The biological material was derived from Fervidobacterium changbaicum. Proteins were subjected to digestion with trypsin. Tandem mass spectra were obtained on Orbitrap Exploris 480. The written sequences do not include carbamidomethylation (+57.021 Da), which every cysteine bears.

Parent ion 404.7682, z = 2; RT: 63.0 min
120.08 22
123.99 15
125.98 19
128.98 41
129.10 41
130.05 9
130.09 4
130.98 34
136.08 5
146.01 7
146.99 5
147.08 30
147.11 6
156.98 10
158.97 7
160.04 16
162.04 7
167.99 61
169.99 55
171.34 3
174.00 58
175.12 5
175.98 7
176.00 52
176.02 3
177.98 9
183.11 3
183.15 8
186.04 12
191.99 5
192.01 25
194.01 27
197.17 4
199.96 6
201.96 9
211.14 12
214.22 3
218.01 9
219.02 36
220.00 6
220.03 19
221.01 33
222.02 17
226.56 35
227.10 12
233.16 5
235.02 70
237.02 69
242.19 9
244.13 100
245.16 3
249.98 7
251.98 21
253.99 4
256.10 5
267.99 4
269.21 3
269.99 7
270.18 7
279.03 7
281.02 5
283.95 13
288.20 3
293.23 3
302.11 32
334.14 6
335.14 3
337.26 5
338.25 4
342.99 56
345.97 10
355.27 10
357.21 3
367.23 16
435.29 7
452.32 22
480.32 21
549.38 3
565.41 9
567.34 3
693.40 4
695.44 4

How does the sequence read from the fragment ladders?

Neutral precursor mass: 807.522 Da, from m/z 404.7682 at charge 2+.

The y series goes from the C-terminus, and its starting value is water plus a proton (19.018):
y1 147.08: +128.06 = Q
y2 244.13: +97.05 = P
y3 357.21: +113.08 = L/I
y ion 695.44: +338.23 = an unassigned stretch
MH+ - last y ion: 113.09 = L/I

With a proton (1.007) as the starting point, the b ladder from the N-terminus reads:
b2 242.19: +241.18 = possibly K + L/I
b3 355.27: +113.08 = L/I
b4 452.32: +97.05 = P
b5 565.41: +113.09 = L/I
Remaining mass between the last b ion and MH+ - H2O: 225.11 = possibly P + Q

From b 242.19, y 695.44 and the neutral mass: 128.09 = K

The match is the peptide LKLPLPQ. Its calculated mass is 807.522 Da. The steps do not tell L from I, so the letters chosen there are not shown by the ladders.

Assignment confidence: very strong, 98%
Peak assignments:
ion	m/z
y1	147.08
y2	244.13
y3	357.21
y6	695.44
b2	242.19
b3	355.27
b4	452.32
b5	565.41
y1-NH3	130.05
y2-NH3	227.10
b3-H2O	337.26
b3-NH3	338.25
b4-NH3	435.29